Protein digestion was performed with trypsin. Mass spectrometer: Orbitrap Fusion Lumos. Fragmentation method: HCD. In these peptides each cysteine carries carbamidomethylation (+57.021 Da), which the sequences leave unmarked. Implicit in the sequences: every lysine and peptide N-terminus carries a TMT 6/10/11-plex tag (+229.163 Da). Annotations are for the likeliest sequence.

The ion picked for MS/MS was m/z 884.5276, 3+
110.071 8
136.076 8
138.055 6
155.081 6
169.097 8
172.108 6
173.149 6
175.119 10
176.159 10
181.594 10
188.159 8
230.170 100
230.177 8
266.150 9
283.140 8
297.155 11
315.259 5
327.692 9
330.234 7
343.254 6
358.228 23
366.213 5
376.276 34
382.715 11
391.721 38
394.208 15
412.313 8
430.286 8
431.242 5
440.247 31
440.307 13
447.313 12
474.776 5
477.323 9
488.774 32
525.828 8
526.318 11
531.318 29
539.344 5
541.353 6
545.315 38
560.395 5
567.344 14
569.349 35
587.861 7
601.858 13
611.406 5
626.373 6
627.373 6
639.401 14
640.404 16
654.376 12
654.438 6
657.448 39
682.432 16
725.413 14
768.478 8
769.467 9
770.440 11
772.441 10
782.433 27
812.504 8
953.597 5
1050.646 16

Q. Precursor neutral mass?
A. Applying (m/z − 1.00728) × 3 yields 2650.561 Da.

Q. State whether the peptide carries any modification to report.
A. No, nothing to report.

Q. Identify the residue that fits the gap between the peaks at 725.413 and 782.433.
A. A residue mass of 57.021, that of glycine (G), matches the observed gap of 57.020.

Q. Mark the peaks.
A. 376.276 y1 | 447.313 y2 | 560.395 y3 | 657.448 y4 | 953.597 y7 | 1050.646 y8 | 525.828 y8^2+ | 430.286 b2 | 567.344 b3 | 654.376 b4 | 327.692 b4^2+ | 725.413 b5 | 782.433 b6 | 391.721 b6^2+ | 440.247 b7^2+ | 488.774 b8^2+ | 545.315 b9^2+ | 601.858 b10^2+ | 768.478 y5-NH3 | 382.715 b6-H2O^2+ | 431.242 b7-H2O^2+ | 539.344 a3 | 155.081 int GP | 169.097 int AP | 266.150 int APP | 297.155 int PAQ | 394.208 int PPAQ | 110.071 H immonium | 230.170 cleaved tag

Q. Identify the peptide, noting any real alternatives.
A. SLHSAGPPLLAVSAAPPAQPLAK
Chance of being right: 99%

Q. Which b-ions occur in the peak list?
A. b2, b3, b4, b5, b6, b7, b8, b9 and b10.

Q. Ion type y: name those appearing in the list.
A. y1, y2, y3, y4, y7 and y8.

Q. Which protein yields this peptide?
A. Bromodomain-containing protein 2 (BRD2, A0A8D0T6L6), residues 253 to 275 (shared; other genes: 3).

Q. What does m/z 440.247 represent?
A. Peak m/z 440.247 -> b7^2+: the first 7 residues (SLHSAGP), charge 2+.